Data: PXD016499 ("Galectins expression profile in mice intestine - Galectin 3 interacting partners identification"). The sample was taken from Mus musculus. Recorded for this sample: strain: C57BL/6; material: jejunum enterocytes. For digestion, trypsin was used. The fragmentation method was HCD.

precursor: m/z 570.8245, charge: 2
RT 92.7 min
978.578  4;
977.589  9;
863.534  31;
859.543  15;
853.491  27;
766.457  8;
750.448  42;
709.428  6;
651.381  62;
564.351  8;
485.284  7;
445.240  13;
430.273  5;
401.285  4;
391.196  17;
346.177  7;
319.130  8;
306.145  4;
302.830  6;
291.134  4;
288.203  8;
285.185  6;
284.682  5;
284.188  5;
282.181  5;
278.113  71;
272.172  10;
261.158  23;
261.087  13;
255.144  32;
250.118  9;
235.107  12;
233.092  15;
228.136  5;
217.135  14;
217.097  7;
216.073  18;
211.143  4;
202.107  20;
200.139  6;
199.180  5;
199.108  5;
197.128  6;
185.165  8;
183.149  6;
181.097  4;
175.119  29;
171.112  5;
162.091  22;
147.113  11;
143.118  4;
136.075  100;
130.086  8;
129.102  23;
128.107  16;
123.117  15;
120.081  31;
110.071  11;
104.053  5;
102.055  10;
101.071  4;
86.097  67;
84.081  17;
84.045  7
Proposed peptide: YNLVSYLLR (0.99)
Chemical formula: C54H85N13O14
Share of listed intensity explained: 48%
Cleavages seen: 7 of 8
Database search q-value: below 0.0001
Protein match: Glycerol-3-phosphate acyltransferase 3 (Gpat3, Q8C0N2)
Neutral mass: 1139.634 Da
Peak assignments:
86.097,immonium L/I
136.075,immonium Y
175.119,y1
200.139,int NL-CO
228.136,int NL
250.118,a2
261.087,b2-NH3
278.113,b2
288.203,y2
391.196,b3
401.285,y3
564.351,y4
651.381,y5
750.448,y6
863.534,y7